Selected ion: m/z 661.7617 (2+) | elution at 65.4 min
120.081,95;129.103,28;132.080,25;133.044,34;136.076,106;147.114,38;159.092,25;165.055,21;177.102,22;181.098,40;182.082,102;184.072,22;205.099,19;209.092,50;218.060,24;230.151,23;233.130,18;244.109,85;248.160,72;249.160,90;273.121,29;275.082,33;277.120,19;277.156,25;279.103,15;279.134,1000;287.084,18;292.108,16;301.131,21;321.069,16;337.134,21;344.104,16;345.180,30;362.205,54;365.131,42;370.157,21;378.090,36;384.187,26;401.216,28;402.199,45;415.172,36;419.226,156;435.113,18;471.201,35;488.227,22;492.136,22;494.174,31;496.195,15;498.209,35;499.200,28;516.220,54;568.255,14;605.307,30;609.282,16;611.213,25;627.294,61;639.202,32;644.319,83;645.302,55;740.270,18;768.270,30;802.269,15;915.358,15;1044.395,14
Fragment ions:
ion	m/z
y1 +Y	182.082
y2 +P	279.134
b2 +YI	277.156
b8	915.358
b9 +E	1044.395
a2	249.160
internal-GF-CO	177.102
internal-GF	205.099
internal-GC[Carbamidomethyl]	218.060
internal-GGC[Carbamidomethyl]	275.082
internal-FE	277.120
internal-C[Carbamidomethyl]C[Carbamidomethyl]	321.069
internal-C[Carbamidomethyl]GF	365.131
internal-GC[Carbamidomethyl]C[Carbamidomethyl]	378.090
internal-GGC[Carbamidomethyl]C[Carbamidomethyl]	435.113
internal-C[Carbamidomethyl]GFE	494.174
imm F	120.081
imm C(cam)	133.044
imm Y	136.076
Putative peptide: YIGGC[Carbamidomethyl]C[Carbamidomethyl]GFEPY
How sure: very high, 99%
Mods: carbamidomethylation on C5 and carbamidomethylation on C6; Calculated monoisotopic mass: 1321.5107 Da; Precursor mass error: -1.4 ppm; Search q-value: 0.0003; Precursor neutral mass: 1321.509 Da; Cleavage: one end was not made by the enzyme

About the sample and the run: The biological source of the sample is Homo sapiens. Kidney biopsies from children and adults with idiopathic nephrotic syndrome, classified as minimal change disease or focal segmental glomerulosclerosis across three age groups, were laser-microdissected into glomeruli and tubulointerstitium and analysed by label-free proteomics. The aim was to find proteomic patterns related to histological pattern and age. Sample details: material: laser-microdissected kidney biopsy tissue (FFPE); clinical group: idiopathic nephrotic syndrome. Proteolysis was carried out with trypsin. Tandem mass spectra were obtained on Orbitrap Exploris 480 by means of HCD fragmentation.